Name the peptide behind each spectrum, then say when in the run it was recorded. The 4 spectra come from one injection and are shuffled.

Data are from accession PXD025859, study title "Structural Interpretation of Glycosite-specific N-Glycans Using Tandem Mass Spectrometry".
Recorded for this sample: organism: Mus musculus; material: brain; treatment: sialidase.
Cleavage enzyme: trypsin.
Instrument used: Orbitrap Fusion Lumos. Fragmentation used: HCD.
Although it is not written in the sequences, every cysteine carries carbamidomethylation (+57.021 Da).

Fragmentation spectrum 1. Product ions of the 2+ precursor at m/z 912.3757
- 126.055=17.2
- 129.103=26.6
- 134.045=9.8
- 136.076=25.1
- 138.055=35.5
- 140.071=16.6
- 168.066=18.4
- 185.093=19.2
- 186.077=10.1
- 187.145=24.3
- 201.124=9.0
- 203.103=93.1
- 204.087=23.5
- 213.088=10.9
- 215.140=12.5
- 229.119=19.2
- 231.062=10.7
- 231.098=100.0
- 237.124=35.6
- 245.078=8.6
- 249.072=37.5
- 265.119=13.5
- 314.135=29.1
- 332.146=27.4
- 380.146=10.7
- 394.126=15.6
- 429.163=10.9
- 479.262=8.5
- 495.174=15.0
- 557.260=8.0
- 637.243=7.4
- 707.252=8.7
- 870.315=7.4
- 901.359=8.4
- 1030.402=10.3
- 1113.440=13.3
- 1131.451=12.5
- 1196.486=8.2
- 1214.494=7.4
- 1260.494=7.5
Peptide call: TETYDDYKDETTIDD
Reliability: high, 99%
Peak labels:
134.05  y1
136.08  immonium Y
187.15  internal-TI-CO
201.12  internal-ID-CO
203.10  a2
213.09  b2-H2O
215.14  internal-TI
229.12  internal-ID
231.06  y2-H2O
231.10  b2
237.12  internal-TY-CO
245.08  internal-DE
249.07  y2
265.12  internal-TY
314.14  b3-H2O
332.15  b3
380.15  internal-TYD
394.13  internal-YDD
495.17  internal-TYDD
707.25  b6-H2O
870.32  b7-H2O
1113.44  b9-H2O
1131.45  b9
1260.49  b10
Retention time: 51.9 min

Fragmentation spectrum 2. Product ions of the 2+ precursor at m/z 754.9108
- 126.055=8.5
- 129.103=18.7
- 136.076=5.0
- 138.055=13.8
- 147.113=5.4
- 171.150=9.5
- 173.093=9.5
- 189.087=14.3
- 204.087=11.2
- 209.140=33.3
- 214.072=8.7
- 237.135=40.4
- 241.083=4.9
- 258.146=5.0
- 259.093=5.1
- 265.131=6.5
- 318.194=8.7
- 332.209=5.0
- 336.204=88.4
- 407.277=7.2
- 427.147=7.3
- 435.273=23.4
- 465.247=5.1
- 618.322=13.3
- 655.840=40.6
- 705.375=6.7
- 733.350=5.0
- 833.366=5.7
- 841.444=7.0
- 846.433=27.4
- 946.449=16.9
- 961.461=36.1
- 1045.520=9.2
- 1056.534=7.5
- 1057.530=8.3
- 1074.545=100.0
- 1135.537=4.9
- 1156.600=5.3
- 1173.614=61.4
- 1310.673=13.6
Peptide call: VVHVIDIDRGEEK
Reliability: high, 99%
Peak labels:
129.10  y1-H2O
147.11  y1
171.15  a2
209.14  internal-VH-CO
237.14  internal-VH
241.08  internal-EE-H2O
258.15  y2-H2O
259.09  internal-EE
318.19  b3-H2O
336.20  b3
407.28  a4
435.27  b4
465.25  internal-HVID
618.32  y5
655.84  y11++
705.38  y12++
733.35  y6
846.43  y7
961.46  y8
1056.53  y9-H2O
1057.53  y9-H2O iso1
1074.55  y9
1173.61  y10
1310.67  y11
Retention time: 39.2 min

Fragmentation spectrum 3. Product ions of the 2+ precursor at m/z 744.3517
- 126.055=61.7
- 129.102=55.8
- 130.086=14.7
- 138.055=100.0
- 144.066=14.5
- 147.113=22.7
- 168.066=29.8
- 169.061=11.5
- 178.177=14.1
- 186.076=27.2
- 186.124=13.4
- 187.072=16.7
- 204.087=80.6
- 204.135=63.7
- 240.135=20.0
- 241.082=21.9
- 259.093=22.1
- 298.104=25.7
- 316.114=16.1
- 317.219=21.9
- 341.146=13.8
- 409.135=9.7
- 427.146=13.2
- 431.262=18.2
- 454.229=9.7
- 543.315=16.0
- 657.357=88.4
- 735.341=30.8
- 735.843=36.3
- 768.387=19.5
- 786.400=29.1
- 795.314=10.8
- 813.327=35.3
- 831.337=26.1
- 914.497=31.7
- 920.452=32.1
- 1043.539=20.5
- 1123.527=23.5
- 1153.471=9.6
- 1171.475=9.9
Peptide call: EGEEEKEPENLGK
Reliability: high, 99%
Peak labels:
129.10  y1-H2O
130.09  y1-NH3
147.11  y1
169.06  b2-H2O
186.12  y2-H2O
187.07  b2
204.14  y2
241.08  internal-EE-H2O
259.09  internal-EE
298.10  b3-H2O
316.11  b3
317.22  y3
341.15  internal-PEN
427.15  b4-H2O
431.26  y4
454.23  internal-PENL
657.36  y6
735.34  precursor-H2O++
735.84  precursor-H2O++ iso1
768.39  y7-H2O
786.40  y7
813.33  b7-H2O
831.34  b7
914.50  y8
1043.54  y9
1153.47  b10-H2O
1171.48  b10
Retention time: 28.5 min

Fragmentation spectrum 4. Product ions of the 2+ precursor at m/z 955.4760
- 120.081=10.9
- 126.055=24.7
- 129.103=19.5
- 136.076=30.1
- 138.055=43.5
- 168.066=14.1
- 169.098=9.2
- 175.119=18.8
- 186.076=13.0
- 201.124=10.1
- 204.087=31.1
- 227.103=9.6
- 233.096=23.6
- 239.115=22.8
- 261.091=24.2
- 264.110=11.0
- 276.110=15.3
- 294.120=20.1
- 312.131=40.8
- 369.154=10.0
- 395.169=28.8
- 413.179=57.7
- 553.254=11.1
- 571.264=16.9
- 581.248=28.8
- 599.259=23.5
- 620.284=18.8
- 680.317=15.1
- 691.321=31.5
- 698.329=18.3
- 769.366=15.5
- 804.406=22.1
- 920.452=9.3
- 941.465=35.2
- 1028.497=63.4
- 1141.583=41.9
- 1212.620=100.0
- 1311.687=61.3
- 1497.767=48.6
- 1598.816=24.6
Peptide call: SSHTWVALSHIAGLCN[+0.9840]R
Reliability: fairly high, 95%
Peak labels:
175.12  y1
201.12  internal-LS
239.12  internal-HT
294.12  b3-H2O
312.13  b3
395.17  b4-H2O
413.18  b4
571.26  a5
581.25  b5-H2O
599.26  b5
620.28  y5
680.32  b6-H2O
691.32  y6
698.33  b6
769.37  b7
804.41  y7
941.47  y8
1028.50  y9
1141.58  y10
1212.62  y11
1311.69  y12
1497.77  y13
1598.82  y14
Retention time: 65.4 min